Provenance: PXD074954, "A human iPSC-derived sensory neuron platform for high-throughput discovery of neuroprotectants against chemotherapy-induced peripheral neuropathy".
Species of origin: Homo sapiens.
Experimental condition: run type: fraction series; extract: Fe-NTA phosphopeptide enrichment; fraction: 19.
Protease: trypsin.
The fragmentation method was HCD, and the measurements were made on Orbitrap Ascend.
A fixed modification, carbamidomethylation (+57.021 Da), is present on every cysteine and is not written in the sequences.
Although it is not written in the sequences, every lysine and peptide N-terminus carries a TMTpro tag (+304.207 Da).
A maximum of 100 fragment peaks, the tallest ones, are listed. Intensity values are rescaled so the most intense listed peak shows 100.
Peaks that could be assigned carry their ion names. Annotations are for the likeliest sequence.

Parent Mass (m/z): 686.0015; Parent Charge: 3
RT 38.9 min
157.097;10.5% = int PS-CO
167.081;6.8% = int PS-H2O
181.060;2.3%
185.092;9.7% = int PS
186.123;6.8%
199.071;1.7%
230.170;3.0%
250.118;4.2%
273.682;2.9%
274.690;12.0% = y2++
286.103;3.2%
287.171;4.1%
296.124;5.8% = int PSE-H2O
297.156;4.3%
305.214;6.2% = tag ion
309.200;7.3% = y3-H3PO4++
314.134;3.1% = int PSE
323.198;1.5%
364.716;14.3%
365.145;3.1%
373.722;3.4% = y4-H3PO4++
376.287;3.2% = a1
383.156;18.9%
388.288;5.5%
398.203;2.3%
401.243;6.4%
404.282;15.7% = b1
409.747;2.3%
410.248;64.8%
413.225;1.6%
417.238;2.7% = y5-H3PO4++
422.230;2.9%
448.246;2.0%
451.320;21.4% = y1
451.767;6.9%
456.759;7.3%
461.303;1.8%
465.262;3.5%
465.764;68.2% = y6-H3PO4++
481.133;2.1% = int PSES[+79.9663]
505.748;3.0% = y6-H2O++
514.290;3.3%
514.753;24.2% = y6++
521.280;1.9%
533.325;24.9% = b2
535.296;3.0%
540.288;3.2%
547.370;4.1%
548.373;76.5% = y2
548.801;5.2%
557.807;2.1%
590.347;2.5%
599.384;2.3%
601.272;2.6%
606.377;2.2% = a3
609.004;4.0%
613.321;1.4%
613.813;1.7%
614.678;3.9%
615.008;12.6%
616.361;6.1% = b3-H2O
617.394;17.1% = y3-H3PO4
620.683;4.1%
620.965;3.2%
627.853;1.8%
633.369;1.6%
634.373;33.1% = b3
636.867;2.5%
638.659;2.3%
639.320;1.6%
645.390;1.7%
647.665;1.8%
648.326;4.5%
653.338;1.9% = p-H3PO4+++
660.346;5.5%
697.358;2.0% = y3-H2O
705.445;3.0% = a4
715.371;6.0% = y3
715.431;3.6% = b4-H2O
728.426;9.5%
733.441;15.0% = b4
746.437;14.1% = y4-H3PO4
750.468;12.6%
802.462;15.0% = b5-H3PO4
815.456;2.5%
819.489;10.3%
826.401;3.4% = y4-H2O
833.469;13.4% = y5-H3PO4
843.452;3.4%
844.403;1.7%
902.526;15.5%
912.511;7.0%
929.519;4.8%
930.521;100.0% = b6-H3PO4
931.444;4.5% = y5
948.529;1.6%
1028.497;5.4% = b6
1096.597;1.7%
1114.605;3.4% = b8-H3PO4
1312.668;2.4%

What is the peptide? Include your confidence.
VETVS[+79.9663]QPSES[+79.9663]PK
Match confidence: confident

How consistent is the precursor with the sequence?
From the calculated m/z, 686.0014, an error of +0.1 ppm follows.

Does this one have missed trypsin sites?
No missed cleavages.